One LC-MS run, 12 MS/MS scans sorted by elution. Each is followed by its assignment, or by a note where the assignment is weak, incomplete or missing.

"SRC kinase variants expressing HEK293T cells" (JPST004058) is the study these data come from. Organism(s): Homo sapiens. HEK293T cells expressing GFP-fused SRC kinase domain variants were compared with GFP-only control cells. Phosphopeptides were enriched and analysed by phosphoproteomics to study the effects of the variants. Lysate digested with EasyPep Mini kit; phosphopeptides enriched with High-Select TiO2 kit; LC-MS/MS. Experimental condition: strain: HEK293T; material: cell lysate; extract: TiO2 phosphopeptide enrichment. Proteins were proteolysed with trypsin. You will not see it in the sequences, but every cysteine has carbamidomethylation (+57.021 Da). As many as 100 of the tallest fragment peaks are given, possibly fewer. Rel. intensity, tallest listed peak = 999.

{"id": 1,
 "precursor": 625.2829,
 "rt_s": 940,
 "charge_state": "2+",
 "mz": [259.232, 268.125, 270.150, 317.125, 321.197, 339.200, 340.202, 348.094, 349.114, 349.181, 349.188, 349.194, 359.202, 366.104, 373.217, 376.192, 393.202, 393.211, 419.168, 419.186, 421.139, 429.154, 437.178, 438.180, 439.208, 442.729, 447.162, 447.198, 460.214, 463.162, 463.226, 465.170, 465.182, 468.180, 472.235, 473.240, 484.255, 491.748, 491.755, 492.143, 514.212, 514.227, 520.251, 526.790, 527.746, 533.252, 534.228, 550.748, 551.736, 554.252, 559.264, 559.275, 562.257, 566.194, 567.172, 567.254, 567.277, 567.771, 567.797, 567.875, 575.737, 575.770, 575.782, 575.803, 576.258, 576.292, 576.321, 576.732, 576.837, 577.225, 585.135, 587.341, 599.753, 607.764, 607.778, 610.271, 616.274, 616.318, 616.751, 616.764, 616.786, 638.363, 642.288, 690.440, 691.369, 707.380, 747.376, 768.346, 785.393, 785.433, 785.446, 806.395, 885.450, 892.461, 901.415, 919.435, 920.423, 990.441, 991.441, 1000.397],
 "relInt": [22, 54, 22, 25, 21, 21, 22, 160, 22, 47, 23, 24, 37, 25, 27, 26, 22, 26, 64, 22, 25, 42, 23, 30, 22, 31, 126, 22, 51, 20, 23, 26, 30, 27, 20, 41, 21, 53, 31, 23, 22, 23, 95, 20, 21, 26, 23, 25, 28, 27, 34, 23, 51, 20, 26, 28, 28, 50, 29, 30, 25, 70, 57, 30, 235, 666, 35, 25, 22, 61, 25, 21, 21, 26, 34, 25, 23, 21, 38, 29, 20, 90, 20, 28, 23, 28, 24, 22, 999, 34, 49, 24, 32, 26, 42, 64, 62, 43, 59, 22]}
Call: S[+79.9663]PTVPSQNPSR - probable
Molecular formula: C48H81N16O21P
Intensity explained: 44%
Cleavages seen: 4 of 10
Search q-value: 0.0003
From protein: Histone-lysine N-methyltransferase 2A (KMT2A, Q03164)
Annotation: 268.125 b3-H3PO4 | 348.094 b3-H2O | 359.202 y3 | 366.104 b3 | 393.202 y7^2+ | 437.178 a4 | 442.729 y8^2+ | 447.162 b4-H2O | 465.170 b4 | 473.240 y4 | 484.255 y9-H2O^2+ | 576.292 p-H3PO4^2+ | 616.274 p-H2O^2+ | 616.764 p-NH3^2+ | 768.346 y7-NH3 | 785.393 y7

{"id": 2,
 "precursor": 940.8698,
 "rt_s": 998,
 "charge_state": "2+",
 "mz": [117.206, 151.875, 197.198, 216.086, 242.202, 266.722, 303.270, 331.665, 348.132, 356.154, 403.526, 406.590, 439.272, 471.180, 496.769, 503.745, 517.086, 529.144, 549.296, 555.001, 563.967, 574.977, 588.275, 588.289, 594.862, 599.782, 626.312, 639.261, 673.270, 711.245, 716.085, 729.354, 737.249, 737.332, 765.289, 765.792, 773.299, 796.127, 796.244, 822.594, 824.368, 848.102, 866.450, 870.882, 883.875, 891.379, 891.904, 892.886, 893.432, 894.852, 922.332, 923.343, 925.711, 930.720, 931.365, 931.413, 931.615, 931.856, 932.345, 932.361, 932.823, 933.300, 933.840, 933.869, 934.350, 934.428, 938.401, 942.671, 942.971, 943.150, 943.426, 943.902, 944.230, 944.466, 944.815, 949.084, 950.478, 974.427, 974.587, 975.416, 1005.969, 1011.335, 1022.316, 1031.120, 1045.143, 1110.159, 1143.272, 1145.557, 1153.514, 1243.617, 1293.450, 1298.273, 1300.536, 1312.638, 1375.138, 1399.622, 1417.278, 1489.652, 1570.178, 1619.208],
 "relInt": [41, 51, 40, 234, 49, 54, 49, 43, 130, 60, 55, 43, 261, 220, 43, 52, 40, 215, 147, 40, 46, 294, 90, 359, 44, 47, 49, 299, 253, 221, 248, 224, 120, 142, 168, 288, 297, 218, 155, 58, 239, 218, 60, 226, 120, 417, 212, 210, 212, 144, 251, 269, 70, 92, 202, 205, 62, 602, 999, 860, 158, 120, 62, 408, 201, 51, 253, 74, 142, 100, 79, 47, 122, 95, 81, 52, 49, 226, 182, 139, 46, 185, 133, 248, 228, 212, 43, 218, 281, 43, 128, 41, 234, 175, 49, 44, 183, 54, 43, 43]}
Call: GYDRGY[+79.9663]DDRDYYSR - probable; alternatively GY[+79.9663]DRGYDDRDYYSR - unlikely
Too few site-determining ions to place the modification firmly.
Molecular formula: C77H106N23O31P
Intensity explained: 20%
Cleavages seen: 4 of 13
From protein: Transformer-2 protein homolog beta (TRA2B, P62995)
Annotation (top candidate): 588.275 y4 | 773.299 y11^2+ | 931.856 p-H2O^2+ | 932.345 p-NH3^2+ | 932.361 p-H2O^2+ 13C | 974.427 y7 | 1022.316 b8 | 1293.450 b10

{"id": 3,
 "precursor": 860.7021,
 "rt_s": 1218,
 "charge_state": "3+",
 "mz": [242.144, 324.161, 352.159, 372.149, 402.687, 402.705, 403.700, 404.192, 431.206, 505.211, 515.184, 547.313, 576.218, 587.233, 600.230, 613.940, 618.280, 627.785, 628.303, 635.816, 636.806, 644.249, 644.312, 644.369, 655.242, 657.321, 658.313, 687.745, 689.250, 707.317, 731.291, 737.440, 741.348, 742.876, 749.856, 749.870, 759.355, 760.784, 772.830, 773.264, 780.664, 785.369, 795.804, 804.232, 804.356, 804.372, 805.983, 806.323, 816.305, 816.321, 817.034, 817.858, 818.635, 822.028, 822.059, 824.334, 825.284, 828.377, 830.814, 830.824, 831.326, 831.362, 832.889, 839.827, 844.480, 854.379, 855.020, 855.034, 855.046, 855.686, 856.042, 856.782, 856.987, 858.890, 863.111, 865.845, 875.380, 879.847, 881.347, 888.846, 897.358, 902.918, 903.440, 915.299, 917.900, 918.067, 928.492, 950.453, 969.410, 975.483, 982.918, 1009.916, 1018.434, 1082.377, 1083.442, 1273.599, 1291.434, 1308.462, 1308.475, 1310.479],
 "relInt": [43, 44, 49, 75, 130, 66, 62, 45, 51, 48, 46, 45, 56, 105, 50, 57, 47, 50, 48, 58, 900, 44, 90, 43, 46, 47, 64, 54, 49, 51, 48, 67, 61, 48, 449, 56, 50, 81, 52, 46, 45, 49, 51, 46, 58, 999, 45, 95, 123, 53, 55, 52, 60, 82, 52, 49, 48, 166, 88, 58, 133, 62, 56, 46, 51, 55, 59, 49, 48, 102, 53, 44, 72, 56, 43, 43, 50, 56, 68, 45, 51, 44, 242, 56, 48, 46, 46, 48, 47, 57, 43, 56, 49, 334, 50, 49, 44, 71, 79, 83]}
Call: QENSSNSS[+79.9663]PAPEPNSAVPSDGTEAK - unlikely; alternatively QENS[+79.9663]SNSSPAPEPNSAVPSDGTEAK - unlikely; alternatively QENSSNS[+79.9663]SPAPEPNSAVPSDGTEAK - unlikely; alternatively QENSS[+79.9663]NSSPAPEPNSAVPSDGTEAK - unlikely
Too few site-determining ions to place the modification firmly.
From protein: B-cell CLL/lymphoma 7 protein family member A (BCL7A, Q4VC05)
Annotation (top candidate): 372.149 b3 | 402.687 y8^2+ | 431.206 y4-NH3 | 587.233 int PSDGTE | 628.303 y13-NH3^2+ | 636.806 y13^2+ | 707.317 y7 | 741.348 y15-NH3^2+ | 749.856 y15^2+ | 785.369 y16^2+ | 804.372 y8 | 816.305 b8-H3PO4 | 855.020 p-NH3^3+ | 903.440 y9 | 1082.377 b10 | 1291.434 b12-NH3 | 1308.475 b12

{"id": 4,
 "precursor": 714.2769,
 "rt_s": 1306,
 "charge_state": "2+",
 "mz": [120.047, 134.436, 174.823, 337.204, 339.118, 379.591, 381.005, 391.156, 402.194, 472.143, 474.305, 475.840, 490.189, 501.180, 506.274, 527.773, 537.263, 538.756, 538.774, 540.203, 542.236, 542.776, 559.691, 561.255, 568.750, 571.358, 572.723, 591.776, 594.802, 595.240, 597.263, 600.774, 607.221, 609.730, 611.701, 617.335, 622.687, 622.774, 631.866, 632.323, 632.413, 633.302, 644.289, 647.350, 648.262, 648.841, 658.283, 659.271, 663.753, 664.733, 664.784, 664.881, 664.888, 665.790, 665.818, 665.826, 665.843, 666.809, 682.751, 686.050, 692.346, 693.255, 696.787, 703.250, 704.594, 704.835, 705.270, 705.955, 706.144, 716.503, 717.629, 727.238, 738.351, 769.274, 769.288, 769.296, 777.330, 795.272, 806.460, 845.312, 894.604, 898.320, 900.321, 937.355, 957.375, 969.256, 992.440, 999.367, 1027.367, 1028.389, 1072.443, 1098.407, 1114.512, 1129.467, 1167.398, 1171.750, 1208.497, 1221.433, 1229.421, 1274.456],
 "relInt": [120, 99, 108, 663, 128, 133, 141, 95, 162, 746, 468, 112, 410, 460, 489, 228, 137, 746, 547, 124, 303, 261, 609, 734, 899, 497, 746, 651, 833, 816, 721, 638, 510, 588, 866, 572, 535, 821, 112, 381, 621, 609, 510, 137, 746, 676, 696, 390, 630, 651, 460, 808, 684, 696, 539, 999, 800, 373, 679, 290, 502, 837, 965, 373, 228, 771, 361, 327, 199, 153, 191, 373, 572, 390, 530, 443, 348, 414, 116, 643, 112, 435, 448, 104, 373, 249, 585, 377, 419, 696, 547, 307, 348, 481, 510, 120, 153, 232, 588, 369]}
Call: TPMAEEYSEY[+79.9663]K - likely; alternatively TPMAEEY[+79.9663]SEYK - unlikely
Too few site-determining ions to place the modification firmly.
From protein: Protein FAM13A (FAM13A, O94988)
Annotation (top candidate): 501.180 y3-H2O | 659.271 b6 | 663.753 y10^2+ | 705.270 p-H2O^2+ | 769.274 y5 | 898.320 y6 | 1027.367 y7 | 1098.407 y8

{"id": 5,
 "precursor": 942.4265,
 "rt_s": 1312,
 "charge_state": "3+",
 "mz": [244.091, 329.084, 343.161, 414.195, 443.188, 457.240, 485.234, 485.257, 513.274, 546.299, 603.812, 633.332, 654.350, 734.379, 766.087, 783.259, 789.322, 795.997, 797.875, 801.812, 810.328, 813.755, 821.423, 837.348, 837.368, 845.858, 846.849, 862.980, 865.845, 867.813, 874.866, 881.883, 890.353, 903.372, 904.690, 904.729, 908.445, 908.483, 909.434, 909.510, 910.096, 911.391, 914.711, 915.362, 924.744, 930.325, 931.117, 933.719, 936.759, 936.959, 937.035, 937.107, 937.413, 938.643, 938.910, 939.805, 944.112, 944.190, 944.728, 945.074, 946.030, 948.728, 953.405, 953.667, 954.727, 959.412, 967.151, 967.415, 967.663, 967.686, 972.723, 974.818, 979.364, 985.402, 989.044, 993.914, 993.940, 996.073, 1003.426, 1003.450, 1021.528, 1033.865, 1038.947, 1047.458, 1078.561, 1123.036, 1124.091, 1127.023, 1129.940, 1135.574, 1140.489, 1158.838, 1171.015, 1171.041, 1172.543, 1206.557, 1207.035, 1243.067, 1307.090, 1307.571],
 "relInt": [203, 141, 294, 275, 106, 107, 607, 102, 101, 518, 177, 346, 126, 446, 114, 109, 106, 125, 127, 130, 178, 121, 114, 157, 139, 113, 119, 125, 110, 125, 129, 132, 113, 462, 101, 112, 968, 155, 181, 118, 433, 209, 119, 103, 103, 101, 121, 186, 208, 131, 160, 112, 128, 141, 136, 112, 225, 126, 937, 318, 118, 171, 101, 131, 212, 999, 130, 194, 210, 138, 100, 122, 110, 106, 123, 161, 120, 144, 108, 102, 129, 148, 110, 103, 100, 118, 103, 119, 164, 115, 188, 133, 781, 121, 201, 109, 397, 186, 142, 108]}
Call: VNEAAPEKPQDDS[+79.9663]GTAGGISSTSASVNR - possible; alternatively VNEAAPEKPQDDSGT[+79.9663]AGGISSTSASVNR - possible
Too few site-determining ions to place the modification firmly.
From protein: E3 ubiquitin-protein ligase UBR4 (UBR4, Q5T4S7)
Annotation (top candidate): 343.161 b3 | 414.195 b4 | 457.240 a5 | 485.234 b5 | 546.299 y5 | 603.812 y13^2+ | 633.332 y6 | 734.379 y7 | 801.812 b15-NH3^2+ | 810.328 b15^2+ | 821.423 y8 | 837.348 b16-NH3^2+ | 845.858 b16^2+ | 865.845 b17-NH3^2+ | 908.445 y9 | 936.759 p-NH3^3+ | 959.412 b19^2+ | 985.402 y20-NH3^2+ | 993.914 y20^2+ | 1021.528 y10 | 1078.561 y11 | 1127.023 b24-H3PO4^2+ | 1135.574 y12 | 1140.489 b23^2+ | 1171.015 y23^2+ | 1206.557 y24^2+

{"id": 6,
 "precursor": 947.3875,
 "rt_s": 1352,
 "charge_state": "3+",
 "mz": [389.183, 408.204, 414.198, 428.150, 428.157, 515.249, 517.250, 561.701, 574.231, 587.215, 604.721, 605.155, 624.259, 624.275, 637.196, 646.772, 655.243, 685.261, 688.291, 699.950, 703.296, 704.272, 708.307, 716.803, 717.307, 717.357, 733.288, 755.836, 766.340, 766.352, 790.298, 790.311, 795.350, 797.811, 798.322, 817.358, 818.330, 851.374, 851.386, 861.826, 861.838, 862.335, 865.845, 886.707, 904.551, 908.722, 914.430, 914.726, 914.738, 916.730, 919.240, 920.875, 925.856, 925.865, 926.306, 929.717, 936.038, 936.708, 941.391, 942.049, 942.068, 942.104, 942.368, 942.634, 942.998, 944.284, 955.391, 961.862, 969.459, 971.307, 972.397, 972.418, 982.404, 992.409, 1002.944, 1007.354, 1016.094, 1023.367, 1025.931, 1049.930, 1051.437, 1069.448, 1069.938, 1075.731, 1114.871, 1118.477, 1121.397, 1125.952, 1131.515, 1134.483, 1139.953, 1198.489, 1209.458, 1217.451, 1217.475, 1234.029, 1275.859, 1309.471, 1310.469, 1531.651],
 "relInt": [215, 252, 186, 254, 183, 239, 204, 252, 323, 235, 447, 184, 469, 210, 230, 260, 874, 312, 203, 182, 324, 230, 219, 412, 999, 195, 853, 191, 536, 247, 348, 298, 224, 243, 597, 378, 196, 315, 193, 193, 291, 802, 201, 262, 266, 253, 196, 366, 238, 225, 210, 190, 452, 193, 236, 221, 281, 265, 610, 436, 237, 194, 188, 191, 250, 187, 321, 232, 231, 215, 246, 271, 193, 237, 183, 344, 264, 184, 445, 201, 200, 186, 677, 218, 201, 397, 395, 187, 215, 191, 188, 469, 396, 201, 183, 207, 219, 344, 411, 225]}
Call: ENMAQESSIQEQGVTSNTS[+79.9663]DSESSSK - likely; alternatively ENMAQESSIQEQGVTSNT[+79.9663]SDSESSSK - unlikely; alternatively ENMAQESSIQEQGVTSNTSDS[+79.9663]ESSSK - unlikely
Too few site-determining ions to place the modification firmly.
Annotation (top candidate): 408.204 y4 | 414.198 int EQGV | 428.157 b4-H2O | 574.231 b5 | 604.721 y11^2+ | 624.275 y6 | 655.243 y12^2+ | 685.261 b6-H2O | 733.288 y14^2+ | 790.298 b7 | 861.838 y16^2+ | 914.726 p-H3PO4^3+ | 925.865 y17^2+ | 941.391 p-H2O^3+ | 972.418 b9-H2O | 982.404 y18^2+ | 1007.354 y9 | 1025.931 y19^2+ | 1069.448 y20^2+ | 1118.477 b10 | 1121.397 y10 | 1309.471 y12 | 1310.469 y12 13C | 1531.651 b14

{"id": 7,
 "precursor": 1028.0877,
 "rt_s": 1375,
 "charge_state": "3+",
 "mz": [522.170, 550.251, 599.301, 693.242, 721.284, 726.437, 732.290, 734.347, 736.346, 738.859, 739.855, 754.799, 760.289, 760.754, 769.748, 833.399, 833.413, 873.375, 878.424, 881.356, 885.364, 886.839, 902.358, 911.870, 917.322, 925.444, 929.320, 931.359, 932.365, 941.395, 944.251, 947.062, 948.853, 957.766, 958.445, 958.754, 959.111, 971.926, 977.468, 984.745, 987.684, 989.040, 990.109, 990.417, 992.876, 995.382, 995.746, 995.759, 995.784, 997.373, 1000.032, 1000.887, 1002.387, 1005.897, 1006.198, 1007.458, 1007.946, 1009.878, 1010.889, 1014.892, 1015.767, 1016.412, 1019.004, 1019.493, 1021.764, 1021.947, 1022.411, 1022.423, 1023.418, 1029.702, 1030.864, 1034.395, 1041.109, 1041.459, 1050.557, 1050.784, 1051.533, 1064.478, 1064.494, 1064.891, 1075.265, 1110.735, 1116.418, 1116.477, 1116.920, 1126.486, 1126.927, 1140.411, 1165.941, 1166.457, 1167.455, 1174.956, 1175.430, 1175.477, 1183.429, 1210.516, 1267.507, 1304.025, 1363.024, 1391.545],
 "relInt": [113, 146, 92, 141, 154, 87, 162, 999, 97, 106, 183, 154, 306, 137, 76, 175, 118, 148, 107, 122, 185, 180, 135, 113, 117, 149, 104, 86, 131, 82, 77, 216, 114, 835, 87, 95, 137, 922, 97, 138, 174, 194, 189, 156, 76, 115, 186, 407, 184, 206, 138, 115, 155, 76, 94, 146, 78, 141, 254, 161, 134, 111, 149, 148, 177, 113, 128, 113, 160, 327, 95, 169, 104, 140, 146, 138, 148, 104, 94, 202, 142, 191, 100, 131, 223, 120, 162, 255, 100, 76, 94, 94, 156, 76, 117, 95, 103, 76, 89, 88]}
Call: EDKS[+79.9663]PSEESAPTTS[+79.9663]PESVSGSVPSSGSSGR - possible; alternatively EDKSPS[+79.9663]EESAPTTS[+79.9663]PESVSGSVPSSGSSGR - unlikely; alternatively EDKS[+79.9663]PSEESAPTT[+79.9663]SPESVSGSVPSSGSSGR - unlikely; alternatively EDKS[+79.9663]PSEESAPTTSPES[+79.9663]VSGSVPSSGSSGR - unlikely
Too few site-determining ions to place the modification firmly.
Annotation (top candidate): 550.251 y6 | 734.347 y8 | 738.859 y16^2+ | 754.799 b14-H3PO4^2+ | 833.413 y9 | 958.445 y21-H3PO4^2+ | 971.926 y20^2+ | 977.468 y11 | 1000.887 b18-H2O^2+ | 1007.458 y21^2+ | 1009.878 b18^2+ | 1022.411 p-NH3^3+ | 1064.494 y12 | 1116.418 b21-H2O^2+ | 1116.920 b21-NH3^2+ | 1140.411 b10 | 1165.941 b22-H2O^2+ | 1166.457 b22-NH3^2+ | 1174.956 b22^2+

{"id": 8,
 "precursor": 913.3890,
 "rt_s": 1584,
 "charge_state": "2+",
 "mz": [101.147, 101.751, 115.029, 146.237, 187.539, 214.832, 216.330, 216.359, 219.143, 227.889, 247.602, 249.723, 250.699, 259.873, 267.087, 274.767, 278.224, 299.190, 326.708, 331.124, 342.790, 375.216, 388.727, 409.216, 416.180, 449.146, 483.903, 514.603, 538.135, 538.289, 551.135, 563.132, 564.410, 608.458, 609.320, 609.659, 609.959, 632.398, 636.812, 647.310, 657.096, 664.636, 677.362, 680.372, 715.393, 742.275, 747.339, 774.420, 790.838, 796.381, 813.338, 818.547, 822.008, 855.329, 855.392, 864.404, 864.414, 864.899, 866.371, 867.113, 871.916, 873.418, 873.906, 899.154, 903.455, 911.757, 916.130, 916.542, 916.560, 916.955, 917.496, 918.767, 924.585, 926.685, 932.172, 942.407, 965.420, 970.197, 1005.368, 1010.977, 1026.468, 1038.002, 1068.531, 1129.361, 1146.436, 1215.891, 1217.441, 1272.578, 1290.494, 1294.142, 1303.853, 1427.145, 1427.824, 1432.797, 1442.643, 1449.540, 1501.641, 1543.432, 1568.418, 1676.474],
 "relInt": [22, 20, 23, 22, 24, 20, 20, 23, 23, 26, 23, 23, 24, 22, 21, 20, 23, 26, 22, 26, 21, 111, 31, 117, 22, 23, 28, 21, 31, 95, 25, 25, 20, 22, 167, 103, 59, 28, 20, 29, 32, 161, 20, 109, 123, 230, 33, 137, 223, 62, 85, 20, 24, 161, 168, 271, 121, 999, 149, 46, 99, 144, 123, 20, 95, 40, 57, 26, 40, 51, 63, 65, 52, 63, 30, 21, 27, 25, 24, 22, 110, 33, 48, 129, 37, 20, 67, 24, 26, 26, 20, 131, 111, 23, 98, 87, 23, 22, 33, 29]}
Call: T[+79.9663]RTSSEASMDAAYLDK - unlikely; alternatively TRTS[+79.9663]SEASMDAAYLDK - unlikely; alternatively TRTSS[+79.9663]EASMDAAYLDK - unlikely; alternatively TRT[+79.9663]SSEASMDAAYLDK - unlikely
Too few site-determining ions to place the modification firmly.
Annotation (top candidate): 538.289 y4 | 609.320 y5 | 680.372 y6 | 742.275 b6 | 864.404 p-H3PO4^2+ | 1146.436 b10 | 1217.441 b11

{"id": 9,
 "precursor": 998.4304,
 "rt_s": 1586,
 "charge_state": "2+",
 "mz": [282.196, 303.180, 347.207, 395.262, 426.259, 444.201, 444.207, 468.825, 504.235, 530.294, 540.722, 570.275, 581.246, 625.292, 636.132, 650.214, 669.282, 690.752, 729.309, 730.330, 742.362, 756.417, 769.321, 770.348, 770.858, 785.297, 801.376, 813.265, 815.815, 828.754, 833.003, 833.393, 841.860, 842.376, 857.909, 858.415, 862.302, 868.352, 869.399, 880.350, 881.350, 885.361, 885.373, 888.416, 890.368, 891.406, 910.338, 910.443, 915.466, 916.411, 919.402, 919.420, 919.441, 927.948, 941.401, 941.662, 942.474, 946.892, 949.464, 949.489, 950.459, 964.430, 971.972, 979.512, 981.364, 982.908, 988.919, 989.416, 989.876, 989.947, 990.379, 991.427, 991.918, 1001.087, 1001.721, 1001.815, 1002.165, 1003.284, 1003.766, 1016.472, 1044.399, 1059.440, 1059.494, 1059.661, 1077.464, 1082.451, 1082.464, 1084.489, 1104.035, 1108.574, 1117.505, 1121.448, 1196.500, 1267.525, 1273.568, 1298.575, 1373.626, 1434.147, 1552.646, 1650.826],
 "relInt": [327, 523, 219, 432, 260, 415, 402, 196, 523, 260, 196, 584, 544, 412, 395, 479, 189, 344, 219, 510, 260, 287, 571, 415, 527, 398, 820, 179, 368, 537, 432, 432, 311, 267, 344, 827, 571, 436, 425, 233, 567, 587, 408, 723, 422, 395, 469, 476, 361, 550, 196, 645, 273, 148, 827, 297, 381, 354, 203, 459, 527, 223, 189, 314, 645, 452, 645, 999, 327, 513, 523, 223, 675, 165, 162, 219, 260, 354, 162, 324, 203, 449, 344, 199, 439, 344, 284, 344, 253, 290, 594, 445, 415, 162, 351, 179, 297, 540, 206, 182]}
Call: NLSEGNNANYTEY[+79.9663]VATR - likely
Annotation: 347.207 y3 | 444.207 b4 | 729.309 b7 | 919.402 y7 | 941.401 y16^2+ | 989.416 p-H2O^2+ | 1059.440 b10-H2O | 1077.464 b10 | 1082.451 y8 | 1196.500 y9 | 1267.525 y10 | 1552.646 y13

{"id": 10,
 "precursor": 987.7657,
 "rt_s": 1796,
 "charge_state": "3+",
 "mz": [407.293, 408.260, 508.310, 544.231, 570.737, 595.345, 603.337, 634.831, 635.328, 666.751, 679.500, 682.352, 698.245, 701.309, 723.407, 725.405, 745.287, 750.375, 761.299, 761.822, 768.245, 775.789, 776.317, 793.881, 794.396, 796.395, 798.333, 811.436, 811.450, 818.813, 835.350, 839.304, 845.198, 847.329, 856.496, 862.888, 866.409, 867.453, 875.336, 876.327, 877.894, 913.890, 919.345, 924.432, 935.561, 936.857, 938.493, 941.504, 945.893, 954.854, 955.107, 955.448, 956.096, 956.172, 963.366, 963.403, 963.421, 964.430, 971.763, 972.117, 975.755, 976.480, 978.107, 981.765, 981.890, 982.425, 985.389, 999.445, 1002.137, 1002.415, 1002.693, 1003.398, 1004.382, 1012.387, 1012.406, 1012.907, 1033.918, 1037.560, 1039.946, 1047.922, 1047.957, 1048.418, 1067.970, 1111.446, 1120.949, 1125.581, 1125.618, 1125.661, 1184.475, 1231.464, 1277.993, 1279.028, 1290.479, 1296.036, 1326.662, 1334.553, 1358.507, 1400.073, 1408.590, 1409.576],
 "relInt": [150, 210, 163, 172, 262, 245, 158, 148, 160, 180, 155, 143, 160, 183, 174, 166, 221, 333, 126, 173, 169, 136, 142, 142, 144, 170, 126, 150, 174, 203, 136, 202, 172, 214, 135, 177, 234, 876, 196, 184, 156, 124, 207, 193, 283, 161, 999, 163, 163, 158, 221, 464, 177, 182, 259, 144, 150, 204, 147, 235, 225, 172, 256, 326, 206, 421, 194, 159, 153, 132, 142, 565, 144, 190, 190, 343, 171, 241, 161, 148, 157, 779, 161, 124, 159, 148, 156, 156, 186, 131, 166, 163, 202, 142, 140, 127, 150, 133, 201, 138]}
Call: LTRY[+79.9663]SQGDDDGSSSSGGSSVAGSQSTLFK - possible; alternatively LTRYS[+79.9663]QGDDDGSSSSGGSSVAGSQSTLFK - unlikely; alternatively LT[+79.9663]RYSQGDDDGSSSSGGSSVAGSQSTLFK - unlikely
Too few site-determining ions to place the modification firmly.
From protein: SUN domain-containing protein 2 (SUN2, Q9UH99)
Annotation (top candidate): 508.310 y4 | 595.345 y5 | 634.831 y13^2+ | 635.328 y13^2+ 13C | 701.309 b5 | 723.407 y6 | 750.375 y16^2+ | 793.881 y17^2+ | 818.813 b15^2+ | 847.329 b16^2+ | 867.453 y8 | 919.345 b18^2+ | 938.493 y9 | 955.107 p-H3PO4^3+ | 955.448 p-H3PO4^3+ 13C | 981.765 p-H2O^3+ | 1003.398 b20-H2O^2+ | 1012.406 b20^2+ | 1012.907 b20^2+ 13C | 1037.560 y10 | 1047.922 b21^2+ | 1111.446 b23-NH3^2+ | 1231.464 b10 | 1277.993 b26^2+ | 1296.036 y26^2+ | 1334.553 b27^2+ | 1358.507 b12-NH3

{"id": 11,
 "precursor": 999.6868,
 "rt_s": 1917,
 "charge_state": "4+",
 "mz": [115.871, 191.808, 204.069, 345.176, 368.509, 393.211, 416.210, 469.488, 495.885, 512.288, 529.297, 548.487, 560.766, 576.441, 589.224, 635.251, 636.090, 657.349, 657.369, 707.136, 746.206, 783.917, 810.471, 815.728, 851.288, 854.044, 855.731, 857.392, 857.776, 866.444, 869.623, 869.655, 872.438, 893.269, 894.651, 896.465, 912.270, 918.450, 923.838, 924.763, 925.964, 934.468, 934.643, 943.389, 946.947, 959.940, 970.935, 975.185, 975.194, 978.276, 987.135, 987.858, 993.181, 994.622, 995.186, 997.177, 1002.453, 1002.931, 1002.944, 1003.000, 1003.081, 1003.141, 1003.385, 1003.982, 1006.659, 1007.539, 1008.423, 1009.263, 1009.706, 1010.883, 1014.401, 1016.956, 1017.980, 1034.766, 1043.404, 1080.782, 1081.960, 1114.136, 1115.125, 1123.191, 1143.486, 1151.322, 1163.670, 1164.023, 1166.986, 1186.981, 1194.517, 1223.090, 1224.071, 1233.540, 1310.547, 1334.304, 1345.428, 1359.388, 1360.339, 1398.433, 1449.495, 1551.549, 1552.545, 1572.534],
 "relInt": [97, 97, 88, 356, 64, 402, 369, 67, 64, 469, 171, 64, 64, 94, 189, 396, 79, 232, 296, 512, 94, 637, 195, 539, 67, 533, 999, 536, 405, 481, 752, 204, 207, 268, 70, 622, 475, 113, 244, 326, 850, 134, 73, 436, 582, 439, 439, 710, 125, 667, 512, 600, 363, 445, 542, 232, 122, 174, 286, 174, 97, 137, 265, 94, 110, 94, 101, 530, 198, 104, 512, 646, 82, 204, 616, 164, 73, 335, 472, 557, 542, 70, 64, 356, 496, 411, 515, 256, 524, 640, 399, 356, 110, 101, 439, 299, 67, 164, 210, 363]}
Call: unidentified

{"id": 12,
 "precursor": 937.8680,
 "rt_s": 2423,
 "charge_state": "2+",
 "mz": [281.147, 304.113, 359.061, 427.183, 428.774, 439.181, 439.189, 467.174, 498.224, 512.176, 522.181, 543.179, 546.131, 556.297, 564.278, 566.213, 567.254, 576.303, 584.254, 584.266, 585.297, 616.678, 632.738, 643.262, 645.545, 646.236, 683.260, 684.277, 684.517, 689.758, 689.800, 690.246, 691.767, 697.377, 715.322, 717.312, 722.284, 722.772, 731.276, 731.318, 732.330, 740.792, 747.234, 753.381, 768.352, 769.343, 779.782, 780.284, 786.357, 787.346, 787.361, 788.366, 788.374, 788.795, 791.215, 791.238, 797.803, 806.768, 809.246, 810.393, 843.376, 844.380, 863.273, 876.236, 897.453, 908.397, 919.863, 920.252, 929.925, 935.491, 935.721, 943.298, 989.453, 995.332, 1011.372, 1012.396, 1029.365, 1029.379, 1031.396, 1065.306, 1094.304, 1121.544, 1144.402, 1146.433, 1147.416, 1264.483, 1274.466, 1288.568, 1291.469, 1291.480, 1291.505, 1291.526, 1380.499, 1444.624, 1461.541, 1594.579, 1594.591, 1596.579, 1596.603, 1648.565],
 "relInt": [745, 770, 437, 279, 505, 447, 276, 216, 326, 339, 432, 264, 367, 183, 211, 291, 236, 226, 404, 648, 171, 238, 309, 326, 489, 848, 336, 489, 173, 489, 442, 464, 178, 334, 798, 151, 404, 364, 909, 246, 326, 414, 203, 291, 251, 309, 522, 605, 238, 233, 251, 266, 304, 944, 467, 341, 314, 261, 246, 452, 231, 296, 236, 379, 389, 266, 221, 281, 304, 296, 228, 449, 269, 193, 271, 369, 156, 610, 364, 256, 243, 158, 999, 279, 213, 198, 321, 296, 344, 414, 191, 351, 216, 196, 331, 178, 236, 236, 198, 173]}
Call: IIEEDDAY[+79.9663]DFSTDYV - confident
Molecular formula: C80H112N15O35P
Intensity explained: 16%
Cleavages seen: 7 of 14
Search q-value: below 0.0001
From protein: Guanine nucleotide-binding protein-like 3 (GNL3, Q9BVP2)
Annotation: 281.147 y2 | 584.254 y5 | 715.322 b6 | 731.318 y6 | 768.352 b7-H2O | 786.357 b7 | 1011.372 b8-H2O | 1029.379 b8 | 1144.402 b9 | 1291.480 b10 | 1461.541 b12-H2O | 1594.579 b13 | 1648.565 y13